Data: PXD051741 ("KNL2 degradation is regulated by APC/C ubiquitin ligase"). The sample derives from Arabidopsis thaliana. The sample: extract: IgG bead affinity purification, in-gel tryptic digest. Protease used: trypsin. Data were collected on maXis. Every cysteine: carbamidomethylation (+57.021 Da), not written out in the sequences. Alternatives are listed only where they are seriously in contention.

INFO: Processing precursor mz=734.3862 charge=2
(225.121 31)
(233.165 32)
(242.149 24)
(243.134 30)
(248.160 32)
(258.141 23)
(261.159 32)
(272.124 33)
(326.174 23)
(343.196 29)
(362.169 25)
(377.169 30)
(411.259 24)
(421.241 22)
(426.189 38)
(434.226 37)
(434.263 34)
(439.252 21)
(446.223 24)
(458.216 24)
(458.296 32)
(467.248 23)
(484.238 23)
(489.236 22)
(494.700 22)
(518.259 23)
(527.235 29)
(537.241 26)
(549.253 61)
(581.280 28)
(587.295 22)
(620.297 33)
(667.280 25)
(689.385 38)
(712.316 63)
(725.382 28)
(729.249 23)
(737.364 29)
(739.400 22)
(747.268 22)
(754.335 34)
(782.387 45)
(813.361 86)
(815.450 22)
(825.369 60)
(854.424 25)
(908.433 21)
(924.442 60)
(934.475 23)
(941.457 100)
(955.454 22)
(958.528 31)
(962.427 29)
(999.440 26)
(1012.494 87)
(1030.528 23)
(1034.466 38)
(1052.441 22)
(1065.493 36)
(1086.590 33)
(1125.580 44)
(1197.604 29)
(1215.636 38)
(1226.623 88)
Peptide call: QLTLASASFDSTVK (90%)
Chemical formula: C64H106N16O23; Calculated monoisotopic mass: 1466.7617 Da; Cleavages seen: 6 of 13; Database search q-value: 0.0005; Measured neutral mass: 1466.758 Da
Fragment assignments: 225.12 -> b2-NH3; 242.15 -> b2; 326.17 -> b3-NH3; 343.20 -> b3; 434.26 -> y4; 439.25 -> b4-NH3; 725.38 -> p-H2O++; 854.42 -> y8; 941.46 -> y9; 1012.49 -> y10; 1125.58 -> y11; 1226.62 -> y12